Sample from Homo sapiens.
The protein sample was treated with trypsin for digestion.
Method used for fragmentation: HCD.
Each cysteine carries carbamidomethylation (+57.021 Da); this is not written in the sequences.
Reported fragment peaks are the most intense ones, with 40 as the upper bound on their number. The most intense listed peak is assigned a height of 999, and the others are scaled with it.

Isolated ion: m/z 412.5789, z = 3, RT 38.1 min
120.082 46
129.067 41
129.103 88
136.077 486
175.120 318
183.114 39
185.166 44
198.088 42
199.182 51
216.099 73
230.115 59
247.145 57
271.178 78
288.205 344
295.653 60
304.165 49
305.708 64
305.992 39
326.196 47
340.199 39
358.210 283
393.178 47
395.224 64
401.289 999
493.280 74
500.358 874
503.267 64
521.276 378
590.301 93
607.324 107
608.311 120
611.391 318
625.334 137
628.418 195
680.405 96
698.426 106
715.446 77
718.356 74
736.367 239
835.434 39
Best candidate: KSAAYSQVLLR [high]
Modifications: none
Intensity explained: 85%
Cleavages seen: 7 of 10
Precursor neutral mass: 1234.715 Da
Assigned peaks: 136.08 Imm-Y; 175.12 y1; 198.09 int SQ-18; 216.10 int SQ; 230.12 int SAA; 271.18 y2-17; 288.21 y2; 295.65 b6-18^2+; 340.20 b4-18; 358.21 b4; 393.18 int SAAY; 401.29 y3; 493.28 a5; 500.36 y4; 503.27 b5-18; 521.28 b5; 590.30 b6-18; 608.31 b6; 611.39 y5-17; 628.42 y5; 698.43 y6-17; 715.45 y6; 718.36 b7-18; 736.37 b7; 835.43 b8